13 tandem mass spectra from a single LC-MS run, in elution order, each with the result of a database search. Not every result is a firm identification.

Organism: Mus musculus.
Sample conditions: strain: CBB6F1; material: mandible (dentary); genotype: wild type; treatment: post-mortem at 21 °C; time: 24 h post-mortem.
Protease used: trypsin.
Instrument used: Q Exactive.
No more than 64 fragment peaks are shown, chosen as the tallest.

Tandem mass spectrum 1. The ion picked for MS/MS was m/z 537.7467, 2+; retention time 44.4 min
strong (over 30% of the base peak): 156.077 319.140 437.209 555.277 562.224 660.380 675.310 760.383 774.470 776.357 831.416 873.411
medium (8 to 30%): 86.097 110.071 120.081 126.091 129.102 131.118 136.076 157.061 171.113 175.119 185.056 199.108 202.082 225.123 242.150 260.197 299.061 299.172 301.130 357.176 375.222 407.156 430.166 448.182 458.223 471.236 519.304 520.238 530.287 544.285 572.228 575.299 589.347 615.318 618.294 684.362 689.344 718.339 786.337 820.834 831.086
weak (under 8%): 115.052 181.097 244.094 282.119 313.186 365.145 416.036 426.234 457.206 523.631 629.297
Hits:
1) SNPTLNEYH 0.99
Bond coverage: 7 of 8 | Protein's organism: Mus musculus | Specificity: one end was not made by the enzyme
Peak assignments: immonium L/I 86.097, immonium H 110.071, immonium Y 136.076, y1 156.077, internal-PT-CO 171.113, internal-PT-H2O 181.097, b2-NH3 185.056, internal-PT 199.108, b2 202.082, internal-NE 244.094, y2-H2O 301.130, y2 319.140, internal-LNE 357.176, internal-NEY 407.156, internal-NPTL 426.234, y7^2 437.209, y3 448.182, internal-TLNE 458.223, internal-LNEY 520.238, internal-PTLNE 555.277, y4 562.224, y5 675.310, internal-PTLNEY 718.339, y6 776.357, y7 873.411

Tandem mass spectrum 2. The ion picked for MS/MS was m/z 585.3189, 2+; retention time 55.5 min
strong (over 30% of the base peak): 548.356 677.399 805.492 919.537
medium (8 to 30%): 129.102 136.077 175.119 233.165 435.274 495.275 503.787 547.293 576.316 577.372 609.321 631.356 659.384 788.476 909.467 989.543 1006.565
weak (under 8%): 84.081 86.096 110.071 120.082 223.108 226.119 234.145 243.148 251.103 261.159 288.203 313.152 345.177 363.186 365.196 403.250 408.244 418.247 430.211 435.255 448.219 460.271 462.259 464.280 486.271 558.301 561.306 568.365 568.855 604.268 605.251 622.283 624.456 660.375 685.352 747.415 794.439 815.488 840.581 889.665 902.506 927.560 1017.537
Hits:
1) FIDGKFVESK 0.65
Peak assignments: immonium K-NH3 84.081, immonium L/I 86.096, immonium F 120.082, y1-H2O 129.102, a2 233.165, y2 234.145, b2-H2O 243.148, b2 261.159, y3-H2O 345.177, y3 363.186, y4 462.259, b5 561.306, precursor-H2O^2 576.316, y5 609.321, y7 794.439, y8 909.467

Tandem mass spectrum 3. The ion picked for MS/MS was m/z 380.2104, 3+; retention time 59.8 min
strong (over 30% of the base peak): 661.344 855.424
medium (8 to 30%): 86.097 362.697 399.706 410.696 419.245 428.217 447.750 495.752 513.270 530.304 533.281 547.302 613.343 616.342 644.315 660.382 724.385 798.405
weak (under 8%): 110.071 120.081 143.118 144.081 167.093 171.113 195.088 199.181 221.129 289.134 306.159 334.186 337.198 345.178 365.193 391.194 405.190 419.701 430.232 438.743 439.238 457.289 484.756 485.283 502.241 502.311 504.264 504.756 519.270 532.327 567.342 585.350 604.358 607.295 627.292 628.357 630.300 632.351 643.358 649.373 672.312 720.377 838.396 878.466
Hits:
1) LGLGHNQIRM 0.99
Bond coverage: 8 of 9 | Protein's organism: Mus musculus | Specificity: one end was not made by the enzyme
Peak assignments: immonium L/I 86.097, immonium H 110.071, a2 143.118, internal-GH-CO 167.093, b2 171.113, internal-GH 195.088, y2-NH3 289.134, y2 306.159, internal-GLGH 365.193, y6-NH3^2 391.194, y6^2 399.706, y3 419.245, y7-NH3^2 419.701, y7^2 428.217, y8^2 484.756, y9-NH3^2 504.756, y9^2 513.270, y4 547.302, y5-NH3 644.315, y5 661.344, b7 720.377, y6 798.405, y7-NH3 838.396, y7 855.424

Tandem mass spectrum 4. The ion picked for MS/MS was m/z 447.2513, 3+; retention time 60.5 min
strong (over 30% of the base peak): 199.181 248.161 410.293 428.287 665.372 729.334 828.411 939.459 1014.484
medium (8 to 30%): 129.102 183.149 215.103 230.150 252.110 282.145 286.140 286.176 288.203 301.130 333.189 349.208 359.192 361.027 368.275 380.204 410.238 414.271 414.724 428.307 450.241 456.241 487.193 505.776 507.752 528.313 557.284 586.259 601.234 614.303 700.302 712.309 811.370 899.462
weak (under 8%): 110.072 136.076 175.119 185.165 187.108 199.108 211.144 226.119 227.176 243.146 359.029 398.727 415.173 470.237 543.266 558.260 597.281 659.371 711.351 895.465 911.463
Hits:
1) LIVDAYHNKPIG 0.99
Bond coverage: 8 of 11 | Protein's organism: Mus musculus | Specificity: one end was not made by the enzyme
Peak assignments: immonium H 110.072, immonium Y 136.076, a2 199.181, b2 227.176, internal-VDA 286.140, y3 286.176, y6^2 333.189, internal-HNK 380.204, y4 414.271, y7^2 414.724, internal-YHN 415.173, y8^2 450.241, internal-DAYH 487.193, y9^2 507.752, y5 528.313, internal-YHNK 543.266, y10^2 557.284, y6 665.372, y8 899.462, y9 1014.484

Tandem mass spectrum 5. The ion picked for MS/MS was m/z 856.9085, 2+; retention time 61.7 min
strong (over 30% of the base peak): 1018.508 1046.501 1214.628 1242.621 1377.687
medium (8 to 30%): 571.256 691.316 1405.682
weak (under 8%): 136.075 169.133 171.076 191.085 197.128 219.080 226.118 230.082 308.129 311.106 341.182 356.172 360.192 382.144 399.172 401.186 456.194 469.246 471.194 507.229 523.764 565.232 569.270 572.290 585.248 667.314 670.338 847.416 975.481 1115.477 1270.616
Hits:
1) GNYAERVGAGAPVYM(+15.99)AA 0.90
Bond coverage: 7 of 16 | Specificity: one end was not made by the enzyme
Peak assignments: immonium Y 136.075, internal-PV-CO 169.133, internal-M(+15.99)A-CO 191.085, internal-PV 197.128, internal-M(+15.99)A 219.080, internal-GAP 226.118, y3 308.129, internal-YM(+15.99) 311.106, internal-PVY 360.192, internal-YM(+15.99)A 382.144, y4 471.194, internal-PVYM(+15.99) 507.229, b11^2 523.764, b12^2 572.290, y6 667.314, b6 691.316, b8 847.416, b10 975.481, a11 1018.508, b11 1046.501, a13 1214.628, b13 1242.621, a14 1377.687, b14 1405.682

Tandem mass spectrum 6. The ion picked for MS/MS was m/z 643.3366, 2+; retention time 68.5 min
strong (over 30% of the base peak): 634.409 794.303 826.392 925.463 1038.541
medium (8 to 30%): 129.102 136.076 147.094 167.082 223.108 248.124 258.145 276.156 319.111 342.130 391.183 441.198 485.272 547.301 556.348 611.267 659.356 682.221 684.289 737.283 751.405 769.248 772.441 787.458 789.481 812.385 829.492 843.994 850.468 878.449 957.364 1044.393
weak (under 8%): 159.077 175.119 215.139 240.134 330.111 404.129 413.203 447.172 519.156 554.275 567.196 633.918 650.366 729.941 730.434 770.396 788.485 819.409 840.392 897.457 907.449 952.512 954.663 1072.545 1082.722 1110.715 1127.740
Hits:
1) LKGADPEDVITGA 0.70
Peak assignments: y3 248.124, internal-DPE 342.130, internal-PEDV 441.198, b5 485.272, b8 826.392, b9-H2O 907.449, b9 925.463, b10 1038.541

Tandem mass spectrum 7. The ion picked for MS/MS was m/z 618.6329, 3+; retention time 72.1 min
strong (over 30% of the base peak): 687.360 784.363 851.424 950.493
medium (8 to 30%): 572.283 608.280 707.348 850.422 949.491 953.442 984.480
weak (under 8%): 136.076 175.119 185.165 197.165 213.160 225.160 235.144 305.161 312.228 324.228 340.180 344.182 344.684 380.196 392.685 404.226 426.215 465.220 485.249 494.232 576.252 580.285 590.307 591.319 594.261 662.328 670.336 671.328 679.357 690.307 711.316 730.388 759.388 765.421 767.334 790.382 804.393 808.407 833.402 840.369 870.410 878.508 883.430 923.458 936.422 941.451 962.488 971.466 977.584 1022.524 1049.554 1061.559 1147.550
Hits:
1) LEHNNVYTVPDSYFR 0.99
Bond coverage: 10 of 14 | Protein's organism: Mus musculus | Specificity: one end was not made by the enzyme
Peak assignments: immonium Y 136.076, y1 175.119, y2-NH3 305.161, b3 380.196, y6^2 392.685, internal-HNNV 465.220, y3 485.249, b4 494.232, y4 572.283, a5 580.285, b5 608.280, a6 679.357, b6 707.348, y6-NH3 767.334, y6 784.363, b7 870.410, y7 883.430, b8-H2O 953.442, b8 971.466, y8 984.480, y9 1147.550

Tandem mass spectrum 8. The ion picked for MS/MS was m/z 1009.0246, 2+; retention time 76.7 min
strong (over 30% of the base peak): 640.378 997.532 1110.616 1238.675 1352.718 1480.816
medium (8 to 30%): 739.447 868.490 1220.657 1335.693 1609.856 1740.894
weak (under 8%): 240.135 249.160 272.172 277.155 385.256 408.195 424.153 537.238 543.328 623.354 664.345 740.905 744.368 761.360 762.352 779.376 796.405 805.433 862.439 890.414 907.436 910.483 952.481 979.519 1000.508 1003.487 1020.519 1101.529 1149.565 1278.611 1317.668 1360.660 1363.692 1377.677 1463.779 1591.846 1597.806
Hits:
1) LYMEKNQLEEVPSALPR 0.99
Bond coverage: 14 of 16 | Protein's organism: Mus musculus | Specificity: one end was not made by the enzyme
Peak assignments: a2 249.160, y2 272.172, b2 277.155, y3 385.256, b3 408.195, internal-YME 424.153, b4 537.238, y5 543.328, y6-NH3 623.354, y6 640.378, y7 739.447, y13^2 740.905, b6-H2O 761.360, b6-NH3 762.352, b6 779.376, y14^2 805.433, y15-NH3^2 862.439, y8 868.490, b7-NH3 890.414, b7 907.436, y16^2 952.481, y9-H2O 979.519, y9 997.532, precursor-NH3^2 1000.508, b8-NH3 1003.487, b8 1020.519, y10 1110.616, b9 1149.565, y11-H2O 1220.657, y11 1238.675, b10 1278.611, y12-NH3 1335.693, y12 1352.718, b11 1377.677, y13-NH3 1463.779, y13 1480.816, y14-H2O 1591.846, y14 1609.856, y15 1740.894

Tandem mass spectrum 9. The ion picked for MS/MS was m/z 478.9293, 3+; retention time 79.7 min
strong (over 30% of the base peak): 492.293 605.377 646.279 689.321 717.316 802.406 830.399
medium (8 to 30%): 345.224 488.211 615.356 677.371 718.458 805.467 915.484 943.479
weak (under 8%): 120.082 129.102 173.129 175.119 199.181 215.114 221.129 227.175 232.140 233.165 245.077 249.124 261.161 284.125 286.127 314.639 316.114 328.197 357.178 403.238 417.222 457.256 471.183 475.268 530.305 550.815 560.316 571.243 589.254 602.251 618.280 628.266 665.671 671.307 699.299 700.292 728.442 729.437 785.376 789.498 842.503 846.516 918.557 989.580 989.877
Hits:
1) RDTDTGALLFIGR 0.99
Bond coverage: 9 of 12 | Protein's organism: Mus musculus | Specificity: one end was not made by the enzyme
Peak assignments: immonium F 120.082, y1 175.119, internal-LL-CO 199.181, y2-NH3 215.114, internal-LL 227.175, y2 232.140, internal-LF-CO 233.165, internal-LF 261.161, b5-H2O^2 286.127, b6-H2O^2 314.639, y3-NH3 328.197, y3 345.224, b4-NH3 471.183, y4-NH3 475.268, b4 488.211, y4 492.293, b5-H2O 571.243, b5 589.254, y5 605.377, a6 618.280, b6-H2O 628.266, b6 646.279, a7 689.321, b7-H2O 699.299, b7-NH3 700.292, b7 717.316, y6 718.458, y7 789.498, a8 802.406, b8 830.399, y8 846.516, a9 915.484, b9 943.479

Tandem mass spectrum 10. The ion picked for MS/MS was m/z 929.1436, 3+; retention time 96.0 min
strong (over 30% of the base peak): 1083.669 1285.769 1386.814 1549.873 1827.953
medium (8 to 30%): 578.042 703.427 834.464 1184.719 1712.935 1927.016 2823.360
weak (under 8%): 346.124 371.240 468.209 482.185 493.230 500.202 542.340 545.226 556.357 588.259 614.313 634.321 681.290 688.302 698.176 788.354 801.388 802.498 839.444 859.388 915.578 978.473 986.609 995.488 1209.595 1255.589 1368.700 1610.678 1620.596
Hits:
1) ATTEDAQAAVDYYTTTPALVFGKPVR 0.99
Bond coverage: 15 of 25 | Specificity: one end was not made by the enzyme
Peak assignments: internal-TED 346.124, y3 371.240, b5-H2O 500.202, y10^2 542.340, y5 556.357, y6 703.427, b8 788.354, y7 802.498, b9 859.388, y8 915.578, y9 986.609, y10 1083.669, y11 1184.719, y12 1285.769, y13 1386.814, y14 1549.873, y15 1712.935, y16 1827.953, y17 1927.016

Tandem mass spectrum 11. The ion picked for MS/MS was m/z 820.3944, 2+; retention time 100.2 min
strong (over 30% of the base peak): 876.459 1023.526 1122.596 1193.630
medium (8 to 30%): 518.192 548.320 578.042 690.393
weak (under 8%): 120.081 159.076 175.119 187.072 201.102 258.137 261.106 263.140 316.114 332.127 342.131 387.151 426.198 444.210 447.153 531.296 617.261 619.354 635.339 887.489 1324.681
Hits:
1) DAEMAVFGEAAPYLR 0.99
Bond coverage: 10 of 14 | Specificity: one end was not made by the enzyme
Peak assignments: immonium F 120.081, a2 159.076, y1 175.119, b2 187.072, b3 316.114, internal-AEM 332.127, b4 447.153, b5 518.192, y4-NH3 531.296, y4 548.320, b6 617.261, y5 619.354, y6 690.393, y8 876.459, y9 1023.526, y10 1122.596, y11 1193.630, y12 1324.681

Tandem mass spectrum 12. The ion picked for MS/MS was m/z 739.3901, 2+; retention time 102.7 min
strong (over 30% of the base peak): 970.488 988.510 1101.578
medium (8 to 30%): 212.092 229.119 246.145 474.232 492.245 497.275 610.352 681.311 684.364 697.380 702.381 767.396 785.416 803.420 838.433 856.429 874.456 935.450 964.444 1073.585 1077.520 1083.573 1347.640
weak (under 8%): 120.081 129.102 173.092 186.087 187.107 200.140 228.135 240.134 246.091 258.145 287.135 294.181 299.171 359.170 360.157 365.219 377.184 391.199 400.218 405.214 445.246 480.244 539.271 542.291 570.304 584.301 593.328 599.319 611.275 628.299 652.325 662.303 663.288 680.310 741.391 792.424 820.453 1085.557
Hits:
1) EKFSPLTANLMNL 0.99
Bond coverage: 9 of 12 | Protein's organism: Mus musculus | Specificity: one end was not made by the enzyme
Peak assignments: immonium F 120.081, internal-TA 173.092, internal-AN 186.087, y2-H2O 228.135, y2-NH3 229.119, b2-H2O 240.134, internal-MN 246.091, y2 246.145, b2 258.145, internal-TAN 287.135, internal-ANL 299.171, y3-NH3 360.157, y3 377.184, internal-LTAN 400.218, b3 405.214, internal-FSPL 445.246, b4-H2O 474.232, b4 492.245, b10-H2O^2 542.291, internal-PLTANL 610.352, b6-H2O 684.364, b6 702.381, b7-H2O 785.416, b7 803.420, b8 874.456, b9-H2O 970.488, b9 988.510, y10 1073.585, b10-H2O 1083.573, b10 1101.578

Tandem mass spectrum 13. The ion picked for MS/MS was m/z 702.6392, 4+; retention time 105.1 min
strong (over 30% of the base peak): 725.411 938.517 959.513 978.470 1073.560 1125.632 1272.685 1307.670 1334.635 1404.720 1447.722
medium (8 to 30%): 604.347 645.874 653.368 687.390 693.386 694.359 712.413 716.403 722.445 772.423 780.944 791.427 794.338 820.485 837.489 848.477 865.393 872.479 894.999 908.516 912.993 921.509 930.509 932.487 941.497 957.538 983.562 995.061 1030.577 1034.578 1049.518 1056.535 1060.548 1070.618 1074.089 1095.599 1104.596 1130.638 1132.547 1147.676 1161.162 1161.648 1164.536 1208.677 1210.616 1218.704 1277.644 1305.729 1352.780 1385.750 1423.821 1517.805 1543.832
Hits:
1) GKALNSLWLHGLLPPHNSFPWIGPR 0.90
Bond coverage: 9 of 24 | Protein's organism: Mus musculus | Specificity: one end was not made by the enzyme
Peak assignments: b12^2 645.874, y12-NH3^2 694.359, y6 725.411, y7 872.479, y16^2 912.993, y8-H2O 941.497, y8 959.513, b9 983.562, y9-NH3 1056.535, y9 1073.560, y10 1210.616, y11 1307.670, y12 1404.720, y13 1517.805